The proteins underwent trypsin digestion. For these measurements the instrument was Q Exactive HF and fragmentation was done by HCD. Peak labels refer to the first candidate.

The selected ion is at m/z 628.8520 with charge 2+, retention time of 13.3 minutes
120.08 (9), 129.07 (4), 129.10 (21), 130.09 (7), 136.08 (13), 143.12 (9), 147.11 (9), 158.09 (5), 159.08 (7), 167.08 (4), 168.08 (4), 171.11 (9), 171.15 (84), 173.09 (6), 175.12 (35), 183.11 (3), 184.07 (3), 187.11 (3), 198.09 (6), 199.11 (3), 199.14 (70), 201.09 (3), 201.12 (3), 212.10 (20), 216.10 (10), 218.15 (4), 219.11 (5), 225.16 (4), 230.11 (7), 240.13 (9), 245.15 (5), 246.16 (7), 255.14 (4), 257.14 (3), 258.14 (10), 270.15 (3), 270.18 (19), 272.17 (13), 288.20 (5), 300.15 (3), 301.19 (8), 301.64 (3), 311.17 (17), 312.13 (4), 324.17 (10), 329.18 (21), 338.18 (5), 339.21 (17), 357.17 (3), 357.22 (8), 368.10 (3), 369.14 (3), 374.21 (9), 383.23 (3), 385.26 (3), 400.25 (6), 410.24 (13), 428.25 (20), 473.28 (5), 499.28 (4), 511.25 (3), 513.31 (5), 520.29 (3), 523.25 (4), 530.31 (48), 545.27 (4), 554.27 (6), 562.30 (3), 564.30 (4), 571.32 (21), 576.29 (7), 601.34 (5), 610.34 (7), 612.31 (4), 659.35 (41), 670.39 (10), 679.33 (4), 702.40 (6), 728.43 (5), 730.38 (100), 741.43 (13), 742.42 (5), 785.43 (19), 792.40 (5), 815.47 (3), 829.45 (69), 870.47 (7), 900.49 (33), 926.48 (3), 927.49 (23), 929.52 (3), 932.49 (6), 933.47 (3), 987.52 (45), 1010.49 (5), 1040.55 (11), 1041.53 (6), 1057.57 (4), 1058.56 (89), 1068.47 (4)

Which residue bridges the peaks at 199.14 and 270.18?
A residue mass of 71.04, that of alanine (A), matches the observed gap of 71.04.

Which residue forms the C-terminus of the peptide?
Arginine, symbol R.

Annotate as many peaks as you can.
- y1+, 175.12
- y2+, 246.16
- y3+, 374.21
- y4+, 473.28
- y5+, 530.31
- y6+, 659.35
- y7+, 730.38
- y8+, 829.45
- y9+, 900.49
- y10+, 987.52
- y11+, 1058.56
- b2+, 199.14
- b3+, 270.18
- b5+, 428.25
- y1-NH3+, 158.09
- y11-H2O+, 1040.55
- y11-NH3+, 1041.53
- b4-H2O+, 339.21
- b5-H2O+, 410.24
- a2+, 171.15
- a5+, 400.25
- int(VA-CO), 143.12
- int(AS), 159.08
- int(VA), 171.11
- int(AE-CO), 173.09
- int(AE), 201.09
- int(ASA-H2O), 212.10
- int(ASA), 230.11
- int(VAS-H2O), 240.13
- int(VAS), 258.14
- int(VAE), 300.15
- int(VASA), 329.18

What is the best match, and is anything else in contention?
VVASAVAEGVQAR, very strong, 99%

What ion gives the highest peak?
m/z 730.38 is identified as y7+, representing the last 7 residues (AEGVQAR), charge 1+.

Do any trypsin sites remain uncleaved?
There are none.

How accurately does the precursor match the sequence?
The m/z should be 628.8515 in theory, so the error is +0.8 ppm.